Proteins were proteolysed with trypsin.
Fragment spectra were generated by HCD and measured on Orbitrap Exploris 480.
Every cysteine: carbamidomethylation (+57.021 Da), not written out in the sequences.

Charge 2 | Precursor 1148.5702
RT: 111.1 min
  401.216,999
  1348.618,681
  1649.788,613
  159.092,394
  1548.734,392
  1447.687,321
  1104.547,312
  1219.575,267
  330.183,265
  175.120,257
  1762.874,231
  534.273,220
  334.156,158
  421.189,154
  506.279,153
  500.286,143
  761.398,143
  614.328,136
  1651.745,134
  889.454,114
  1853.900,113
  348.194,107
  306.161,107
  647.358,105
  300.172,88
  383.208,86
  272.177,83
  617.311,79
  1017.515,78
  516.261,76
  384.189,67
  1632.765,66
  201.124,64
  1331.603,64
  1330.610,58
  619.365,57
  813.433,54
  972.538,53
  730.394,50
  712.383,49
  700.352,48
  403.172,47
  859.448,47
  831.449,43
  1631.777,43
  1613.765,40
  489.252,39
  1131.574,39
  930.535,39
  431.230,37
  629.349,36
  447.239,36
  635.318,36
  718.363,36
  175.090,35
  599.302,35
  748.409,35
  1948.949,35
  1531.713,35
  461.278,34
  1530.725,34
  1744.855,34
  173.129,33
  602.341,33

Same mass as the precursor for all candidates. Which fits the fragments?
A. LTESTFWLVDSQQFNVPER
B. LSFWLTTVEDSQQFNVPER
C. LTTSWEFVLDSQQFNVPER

Selected: B, LSFWLTTVEDSQQFNVPER.

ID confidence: very high, 99%
Peak labels: y3 401.22, y11 1348.62, y14 1649.79, immonium W 159.09, y13 1548.73, y12 1447.69, y9 1104.55, y10 1219.58, b3-H2O 330.18, y1 175.12, y15 1762.87, b4 534.27, internal-FW 334.16, internal-SFW 421.19, a4 506.28, y4 500.29, y6 761.40, y5 614.33, y7 889.45, b3 348.19, internal-FW-CO 306.16, b5 647.36, internal-WL 300.17, y3-H2O 383.21, internal-WL-CO 272.18, y8 1017.52, b4-H2O 516.26, y3-NH3 384.19, y14-NH3 1632.77, b2 201.12, y11-NH3 1331.60, y11-H2O 1330.61, a5 619.37, b6-H2O 730.39, b7-H2O 831.45, y14-H2O 1631.78, b5-H2O 629.35, internal-FWL 447.24, b6 748.41, y16 1948.95, y13-NH3 1531.71, y13-H2O 1530.73, y15-H2O 1744.86, a2 173.13